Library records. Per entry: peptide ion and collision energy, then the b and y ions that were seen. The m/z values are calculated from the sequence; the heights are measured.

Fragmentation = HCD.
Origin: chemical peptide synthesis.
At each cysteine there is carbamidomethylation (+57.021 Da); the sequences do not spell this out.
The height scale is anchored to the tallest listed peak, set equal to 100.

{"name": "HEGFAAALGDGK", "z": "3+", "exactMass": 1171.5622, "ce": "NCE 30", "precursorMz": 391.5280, "x": [376.183,542.236,204.134,613.273,489.267,471.199,560.304,147.113,267.109,684.310,319.161,324.130,631.341,245.137,307.140], "h": [100,80,79,62,62,44,43,33,32,27,23,13,12,7,1], "ion": ["y4","b5","y2","b6","y5","b4","y6","y1","b2","b7","y3","b3","y7","y5^2","b6^2"]}

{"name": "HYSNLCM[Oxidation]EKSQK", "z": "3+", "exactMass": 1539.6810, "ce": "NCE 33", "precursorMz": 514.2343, "x": [502.204,301.130,147.113,620.787,702.318,362.203,926.407,766.376,619.341,490.298,308.148,463.707,388.162,388.163], "h": [100,86,63,53,51,45,32,29,27,23,22,18,17,17], "ion": ["b4","b2","y1","y10^2","y11^2","y3","y7","y6","y5","y4","b5^2","y7^2","b3","b6^2"]}

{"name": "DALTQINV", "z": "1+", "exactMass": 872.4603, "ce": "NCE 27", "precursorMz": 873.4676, "x": [300.155,529.262,401.203,642.346,187.071,473.272,574.320,345.213,232.129], "h": [100,98,91,80,35,29,27,25,16], "ion": ["b3","b5","b4","b6","b2","y4","y5","y3","y2"]}

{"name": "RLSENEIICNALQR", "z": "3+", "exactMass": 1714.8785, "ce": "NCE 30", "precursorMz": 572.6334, "x": [729.353,761.372,842.437,874.456,601.342,175.119,955.521,600.310,416.262,487.299,381.190,303.178,365.180,486.267,650.819,437.732,357.224], "h": [100,72,55,50,37,24,21,17,14,13,8,7,4,4,3,2,2], "ion": ["b6","y6","b7","y7","y5","y1","b8","b5","y3","y4","y6^2","y2","b6^2","b4","b11^2","y7^2","b3"]}